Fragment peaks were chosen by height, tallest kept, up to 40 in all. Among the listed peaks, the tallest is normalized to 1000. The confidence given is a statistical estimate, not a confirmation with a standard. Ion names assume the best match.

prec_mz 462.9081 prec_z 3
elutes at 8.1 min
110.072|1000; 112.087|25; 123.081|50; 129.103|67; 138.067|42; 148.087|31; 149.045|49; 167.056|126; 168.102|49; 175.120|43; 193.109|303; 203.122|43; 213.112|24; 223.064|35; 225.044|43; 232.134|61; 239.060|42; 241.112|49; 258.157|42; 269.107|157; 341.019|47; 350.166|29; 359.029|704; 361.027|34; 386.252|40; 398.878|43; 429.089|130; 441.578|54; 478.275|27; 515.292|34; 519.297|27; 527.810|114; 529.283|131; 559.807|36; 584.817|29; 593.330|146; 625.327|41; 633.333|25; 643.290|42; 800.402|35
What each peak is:
559.807  y9++
625.327  y10++
269.107  b2
129.103  y1-H2O
386.252  y3-CH4SO
515.292  y4-CH4SO
527.810  y9-CH4SO++
593.330  y10-CH4SO++
350.166  b3-H2O
241.112  a2
441.578  p-CH4SO+++
110.072  imm(H)
112.087  imm(R-NH3)
Candidate: HMVGNRIEM(ox)RK, tentative
Measured neutral mass: 1385.702 Da

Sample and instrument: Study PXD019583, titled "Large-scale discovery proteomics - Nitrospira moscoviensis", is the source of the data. The sample analysed here came from Nitrospira moscoviensis. Peptides were produced with trypsin as the protease. MS used: Q Exactive.